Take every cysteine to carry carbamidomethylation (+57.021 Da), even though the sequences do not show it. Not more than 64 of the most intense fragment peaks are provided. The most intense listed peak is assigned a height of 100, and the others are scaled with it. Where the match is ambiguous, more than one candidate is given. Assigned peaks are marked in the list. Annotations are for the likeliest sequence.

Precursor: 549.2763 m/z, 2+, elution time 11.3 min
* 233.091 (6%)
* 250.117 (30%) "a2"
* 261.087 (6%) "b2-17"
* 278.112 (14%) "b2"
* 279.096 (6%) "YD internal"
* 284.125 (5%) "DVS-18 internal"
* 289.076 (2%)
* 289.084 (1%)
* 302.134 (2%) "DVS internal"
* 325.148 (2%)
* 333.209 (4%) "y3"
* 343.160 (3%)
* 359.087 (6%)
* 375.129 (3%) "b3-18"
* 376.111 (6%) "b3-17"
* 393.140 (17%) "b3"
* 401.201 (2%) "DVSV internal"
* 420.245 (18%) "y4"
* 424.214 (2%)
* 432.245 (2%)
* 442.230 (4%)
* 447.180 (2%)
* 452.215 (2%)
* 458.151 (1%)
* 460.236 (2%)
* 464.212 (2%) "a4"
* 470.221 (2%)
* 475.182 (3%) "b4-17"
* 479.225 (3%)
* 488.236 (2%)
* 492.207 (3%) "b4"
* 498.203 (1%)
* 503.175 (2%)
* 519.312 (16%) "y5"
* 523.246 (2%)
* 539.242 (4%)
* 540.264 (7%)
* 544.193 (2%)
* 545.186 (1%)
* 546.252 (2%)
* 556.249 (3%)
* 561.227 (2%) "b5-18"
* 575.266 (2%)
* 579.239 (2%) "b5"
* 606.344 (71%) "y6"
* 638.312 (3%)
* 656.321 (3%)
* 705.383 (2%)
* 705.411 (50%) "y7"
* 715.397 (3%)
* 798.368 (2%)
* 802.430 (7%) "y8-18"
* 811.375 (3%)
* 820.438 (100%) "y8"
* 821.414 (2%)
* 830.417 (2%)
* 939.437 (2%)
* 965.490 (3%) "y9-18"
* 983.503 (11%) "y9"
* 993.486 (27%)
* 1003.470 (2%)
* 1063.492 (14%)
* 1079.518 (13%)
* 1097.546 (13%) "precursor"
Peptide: NYDVSVSSVK (prob. 0.99)
Mods: none; Calculated monoisotopic mass: 1096.5401 Da; Bond coverage: 7 of 9; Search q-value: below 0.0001; Taxon: Saccharomyces cerevisiae; Measured neutral mass: 1096.538 Da; Order not fixed by the main ion series: S8-K10

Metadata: In terms of species, the sample is from Saccharomyces cerevisiae. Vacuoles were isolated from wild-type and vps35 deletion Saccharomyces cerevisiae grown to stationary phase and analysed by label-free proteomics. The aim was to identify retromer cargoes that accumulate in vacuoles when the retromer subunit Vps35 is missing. Sample details: strain: BY4741; material: isolated vacuoles; genotype: vps35 deletion; time: stationary phase. Protein digestion was performed with trypsin. Run on timsTOF Pro.